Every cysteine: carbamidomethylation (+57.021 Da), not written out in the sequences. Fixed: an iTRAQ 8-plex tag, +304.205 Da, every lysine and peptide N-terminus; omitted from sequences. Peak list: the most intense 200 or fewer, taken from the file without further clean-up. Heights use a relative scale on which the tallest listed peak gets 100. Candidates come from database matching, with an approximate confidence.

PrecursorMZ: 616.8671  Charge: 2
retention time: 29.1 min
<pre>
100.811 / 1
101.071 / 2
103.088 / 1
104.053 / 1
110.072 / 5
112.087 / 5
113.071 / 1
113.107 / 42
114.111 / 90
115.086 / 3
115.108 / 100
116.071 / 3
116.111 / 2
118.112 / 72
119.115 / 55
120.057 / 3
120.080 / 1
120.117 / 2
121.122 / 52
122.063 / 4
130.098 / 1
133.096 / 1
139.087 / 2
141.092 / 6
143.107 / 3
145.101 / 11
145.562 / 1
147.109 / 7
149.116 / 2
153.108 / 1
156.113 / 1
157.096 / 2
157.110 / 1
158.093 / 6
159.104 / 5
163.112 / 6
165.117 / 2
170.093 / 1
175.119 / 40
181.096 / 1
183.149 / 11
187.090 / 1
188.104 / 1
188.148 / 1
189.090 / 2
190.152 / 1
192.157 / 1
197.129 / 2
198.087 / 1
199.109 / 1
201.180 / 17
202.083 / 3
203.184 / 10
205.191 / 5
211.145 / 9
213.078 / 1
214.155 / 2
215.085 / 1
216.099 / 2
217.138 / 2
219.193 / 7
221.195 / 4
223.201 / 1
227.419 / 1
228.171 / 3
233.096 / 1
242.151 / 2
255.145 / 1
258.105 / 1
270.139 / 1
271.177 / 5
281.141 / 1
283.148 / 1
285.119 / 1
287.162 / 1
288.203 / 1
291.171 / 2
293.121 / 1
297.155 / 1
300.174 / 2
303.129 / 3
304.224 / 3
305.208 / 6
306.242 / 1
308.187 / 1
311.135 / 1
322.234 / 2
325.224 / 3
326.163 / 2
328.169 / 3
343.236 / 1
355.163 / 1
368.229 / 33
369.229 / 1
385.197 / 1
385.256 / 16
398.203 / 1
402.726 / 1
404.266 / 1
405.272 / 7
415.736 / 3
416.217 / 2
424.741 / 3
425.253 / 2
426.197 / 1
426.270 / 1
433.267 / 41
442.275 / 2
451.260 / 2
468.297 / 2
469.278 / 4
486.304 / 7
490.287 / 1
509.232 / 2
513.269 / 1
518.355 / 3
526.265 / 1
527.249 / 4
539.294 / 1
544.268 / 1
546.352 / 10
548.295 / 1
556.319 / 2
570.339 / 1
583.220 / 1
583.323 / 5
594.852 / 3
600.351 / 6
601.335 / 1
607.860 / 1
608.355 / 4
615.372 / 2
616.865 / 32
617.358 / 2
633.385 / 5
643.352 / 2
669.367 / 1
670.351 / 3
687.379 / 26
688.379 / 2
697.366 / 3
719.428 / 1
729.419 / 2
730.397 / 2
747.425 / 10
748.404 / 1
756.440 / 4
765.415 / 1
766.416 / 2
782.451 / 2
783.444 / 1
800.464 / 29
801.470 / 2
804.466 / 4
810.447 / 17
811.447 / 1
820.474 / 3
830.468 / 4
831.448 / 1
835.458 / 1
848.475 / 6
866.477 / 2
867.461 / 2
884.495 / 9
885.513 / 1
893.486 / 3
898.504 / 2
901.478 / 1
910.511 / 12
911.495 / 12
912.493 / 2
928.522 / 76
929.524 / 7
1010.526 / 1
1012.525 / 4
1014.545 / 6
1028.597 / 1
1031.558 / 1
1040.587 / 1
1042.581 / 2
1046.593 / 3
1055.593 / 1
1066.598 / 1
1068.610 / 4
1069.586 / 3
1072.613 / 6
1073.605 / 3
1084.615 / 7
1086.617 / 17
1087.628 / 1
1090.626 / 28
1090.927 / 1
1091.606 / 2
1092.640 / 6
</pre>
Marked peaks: 175.12 (y1 +R), 288.20 (y2 +L), 385.26 (y3 +P), 486.30 (y4 +T), 600.35 (y5 +N), 687.38 (y6 +S), 800.46 (y7 +I), 433.27 (b1 +Q), 546.35 (b2 +I), 633.39 (b3 +S), 747.43 (b4 +N), 848.48 (b5 +T), 157.11 (y1-H2O), 158.09 (y1-NH3), 271.18 (y2-NH3), 368.23 (y3-NH3), 468.30 (y4-H2O), 469.28 (y4-NH3), 583.32 (y5-NH3), 669.37 (y6-H2O), 670.35 (y6-NH3), 782.45 (y7-H2O), 783.44 (y7-NH3), 729.42 (b4-H2O), 730.40 (b4-NH3), 830.47 (b5-H2O), 831.45 (b5-NH3), 928.52 (b6-NH3), 1040.59 (b7-H2O), 405.27 (a1), 518.36 (a2), 607.86 (p-H2O^2+), 608.36 (p-NH3^2+), 616.87 (p^2+), 181.10 (TP-H2O internal), 183.15 (PL-CO internal), 188.10 (NT-CO internal), 198.09 (NT-H2O internal), 199.11 (TP internal), 202.08 (SN internal), 211.15 (PL internal), 216.10 (NT internal), 285.12 (SNT-H2O internal), 303.13 (SNT internal), 416.22 (ISNT internal), 101.07 (Q immonium), 112.09 (R-NH3 immonium), 113.11 (reporter), 114.11 (reporter), 115.11 (reporter), 116.11 (reporter), 118.11 (reporter), 119.12 (reporter), 120.12 (reporter), 121.12 (reporter), 369.23 (y3-NH3 13C), 688.38 (y6 13C), 801.47 (y7 13C), 929.52 (b6-NH3 13C)
Best match: QISNTPLR
How sure: 99%
Competing matches: none in contention
Modifications: only the fixed ones
Calculated mass: 1231.7191 Da
Intensity explained: 68%
From protein: Paralemmin-1 (PALM, A0A8C2S6K1)
Location: 271-278
Measured neutral mass: 1231.720 Da

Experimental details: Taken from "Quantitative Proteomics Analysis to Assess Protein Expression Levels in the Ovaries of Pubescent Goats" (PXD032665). Species of origin: Capra hircus. Sample details: strain: Anhui white goat; material: ovary; itraq mix: prepubertal and pubertal ovaries. Proteins were proteolysed with trypsin. The instrument was Q Exactive HF.